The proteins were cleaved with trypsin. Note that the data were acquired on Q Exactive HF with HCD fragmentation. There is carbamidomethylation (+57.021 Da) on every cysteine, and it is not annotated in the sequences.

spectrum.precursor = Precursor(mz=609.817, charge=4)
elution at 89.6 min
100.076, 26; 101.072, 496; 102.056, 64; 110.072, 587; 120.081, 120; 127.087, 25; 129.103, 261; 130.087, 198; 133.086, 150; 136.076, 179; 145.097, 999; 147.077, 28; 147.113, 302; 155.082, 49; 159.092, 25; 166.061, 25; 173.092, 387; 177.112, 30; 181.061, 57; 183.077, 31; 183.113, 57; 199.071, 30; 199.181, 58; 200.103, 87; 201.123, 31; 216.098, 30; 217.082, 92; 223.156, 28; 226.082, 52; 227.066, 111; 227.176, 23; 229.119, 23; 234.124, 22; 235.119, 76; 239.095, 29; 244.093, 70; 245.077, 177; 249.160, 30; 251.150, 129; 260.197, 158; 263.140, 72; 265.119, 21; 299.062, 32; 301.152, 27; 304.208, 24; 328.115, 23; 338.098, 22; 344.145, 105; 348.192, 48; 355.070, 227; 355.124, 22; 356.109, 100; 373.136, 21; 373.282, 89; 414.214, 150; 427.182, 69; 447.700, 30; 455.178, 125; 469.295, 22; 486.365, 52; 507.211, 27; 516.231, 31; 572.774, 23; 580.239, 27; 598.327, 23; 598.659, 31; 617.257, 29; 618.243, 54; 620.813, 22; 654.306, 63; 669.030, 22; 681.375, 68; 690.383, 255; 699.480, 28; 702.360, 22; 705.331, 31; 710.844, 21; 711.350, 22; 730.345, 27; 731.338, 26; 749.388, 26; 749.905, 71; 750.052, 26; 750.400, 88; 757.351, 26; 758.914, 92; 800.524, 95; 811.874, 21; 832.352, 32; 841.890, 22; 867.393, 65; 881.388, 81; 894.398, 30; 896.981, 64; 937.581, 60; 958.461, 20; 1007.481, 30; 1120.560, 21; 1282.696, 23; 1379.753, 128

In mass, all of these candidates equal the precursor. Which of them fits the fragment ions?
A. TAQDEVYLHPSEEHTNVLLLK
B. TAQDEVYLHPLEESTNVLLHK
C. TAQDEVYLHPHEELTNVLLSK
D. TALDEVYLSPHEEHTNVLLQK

(A)
b and y ions matched in the spectrum: 15 for A, 9 for B, 9 for C and 2 for D.

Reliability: confident, 99%
Explained peaks: 147.113 -> y1; 260.197 -> y2; 373.282 -> y3; 486.365 -> y4; 699.480 -> y6; 800.524 -> y7; 937.581 -> y8; 469.295 -> y8 2+; 1282.696 -> y11; 1379.753 -> y12; 690.383 -> y12 2+; 758.914 -> y13 2+; 896.981 -> y15 2+; 173.092 -> b2; 301.152 -> b3; 129.103 -> y1-H2O; 130.087 -> y1-NH3; 681.375 -> y12-H2O 2+; 749.905 -> y13-H2O 2+; 750.400 -> y13-NH3 2+; 155.082 -> b2-H2O; 145.097 -> a2; 199.071 -> int(SE-H2O); 199.181 -> int(LL-CO); 200.103 -> int(AQ); 201.123 -> int(EV-CO); 216.098 -> int(TN); 217.082 -> int(SE); 223.156 -> int(LH-CO); 227.066 -> int(DE-H2O); 227.176 -> int(LL); 229.119 -> int(EV); 235.119 -> int(HP); 244.093 -> int(QD); 245.077 -> int(DE); 251.150 -> int(LH); 263.140 -> int(VY); 344.145 -> int(DEV); 355.124 -> int(QDE-H2O); 373.136 -> int(QDE); 414.214 -> int(YLH); 507.211 -> int(DEVY); 580.239 -> int(PSEEH); 101.072 -> imm(Q); 102.056 -> imm(E); 110.072 -> imm(H); 136.076 -> imm(Y)